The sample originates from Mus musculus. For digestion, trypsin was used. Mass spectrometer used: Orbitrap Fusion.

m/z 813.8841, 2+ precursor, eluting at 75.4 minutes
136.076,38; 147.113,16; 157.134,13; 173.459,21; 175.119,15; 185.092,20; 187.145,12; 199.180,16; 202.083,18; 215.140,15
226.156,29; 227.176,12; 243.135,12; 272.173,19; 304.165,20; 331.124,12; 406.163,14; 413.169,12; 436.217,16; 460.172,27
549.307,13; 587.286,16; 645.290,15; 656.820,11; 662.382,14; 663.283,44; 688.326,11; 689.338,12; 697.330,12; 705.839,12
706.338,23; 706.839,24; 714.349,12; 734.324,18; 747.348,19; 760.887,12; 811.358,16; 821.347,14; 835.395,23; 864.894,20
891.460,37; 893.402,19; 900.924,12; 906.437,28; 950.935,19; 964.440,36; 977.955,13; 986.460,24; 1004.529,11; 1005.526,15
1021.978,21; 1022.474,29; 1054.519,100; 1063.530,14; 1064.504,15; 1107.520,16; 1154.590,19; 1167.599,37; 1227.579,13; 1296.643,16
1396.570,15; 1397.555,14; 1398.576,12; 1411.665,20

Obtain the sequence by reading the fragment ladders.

The neutral mass of the precursor (m/z 813.8841, 2+) is 1625.754 Da.

y series, C-terminal residue first, counted from water plus a proton (19.018):
y1 175.119: +156.101 = R
y? 436.217: +261.098 = possibly F + N, or M(+15.99) + N
y? 549.307: +113.090 = L/I
y? 662.382: +113.075 = L/I
y? 891.460: +229.078 = possibly D + N
y? 1054.519: +163.059 = Y
y? 1167.599: +113.080 = L/I
y? 1296.643: +129.044 = E
Between the last y ion and the whole peptide (MH+): 330.12 = a stretch of undetermined residues

b series | from N-terminus | start H+ (1.007):
b2 202.083: +201.076 = possibly N + S
b3 331.124: +129.041 = E
b4 460.172: +129.048 = E

That gives [gap 201.076]EELY[gap 229.078]LL[gap 261.098]R; these steps do not settle the rest. L is written for L/I.

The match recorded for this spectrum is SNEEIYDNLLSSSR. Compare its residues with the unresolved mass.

201.076 = SN (calculated 201.075)
229.078 = DN (calculated 229.070)
261.098 = SSS (calculated 261.096)
The peptide's calculated mass is 1625.753 Da.

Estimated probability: 99%
Peak identities: 175.119 (y(1)); 436.217 (y(4)); 549.307 (y(5)); 662.382 (y(6)); 891.460 (y(8)); 1054.519 (y(9)); 1167.599 (y(10)); 1296.643 (y(11)); 202.083 (b(2)); 331.124 (b(3)); 460.172 (b(4)); 136.076 (immonium Y)